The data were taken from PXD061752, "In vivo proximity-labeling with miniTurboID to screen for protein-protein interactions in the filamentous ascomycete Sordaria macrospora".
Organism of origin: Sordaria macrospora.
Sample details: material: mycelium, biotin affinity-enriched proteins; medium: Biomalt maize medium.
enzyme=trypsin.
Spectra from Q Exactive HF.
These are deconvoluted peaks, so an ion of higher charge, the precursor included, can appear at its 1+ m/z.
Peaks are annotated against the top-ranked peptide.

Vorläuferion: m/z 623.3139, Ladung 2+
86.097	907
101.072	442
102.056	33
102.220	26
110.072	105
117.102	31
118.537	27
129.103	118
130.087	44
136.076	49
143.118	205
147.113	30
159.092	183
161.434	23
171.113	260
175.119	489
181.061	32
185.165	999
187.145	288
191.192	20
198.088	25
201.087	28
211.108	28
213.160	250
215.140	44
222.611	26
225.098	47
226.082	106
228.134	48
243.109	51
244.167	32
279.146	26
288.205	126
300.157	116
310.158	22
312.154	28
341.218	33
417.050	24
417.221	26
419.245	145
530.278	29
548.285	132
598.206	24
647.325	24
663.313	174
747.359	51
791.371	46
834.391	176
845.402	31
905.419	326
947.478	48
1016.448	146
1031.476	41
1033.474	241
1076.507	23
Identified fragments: y1 at 175.119 | y2 at 288.205 | y3 at 419.245 | y4 at 548.285 | y5 at 663.313 | y6 at 791.371 | y7 at 905.419 | y8 at 1033.474 | b2 at 213.160 | b3 at 341.218 | y4-H2O at 530.278 | y8-NH3 at 1016.448 | a2 at 185.165 | internal VQ at 228.134 | internal QN at 243.109 | immonium L/I at 86.097 | immonium Q at 101.072 | immonium E at 102.056
Ranking:
  LVQNQDEMIR [almost certain, 99%]
Bond coverage: 8 of 9
Cleavage: one end was not made by the enzyme
Order taken from the database: L1-V2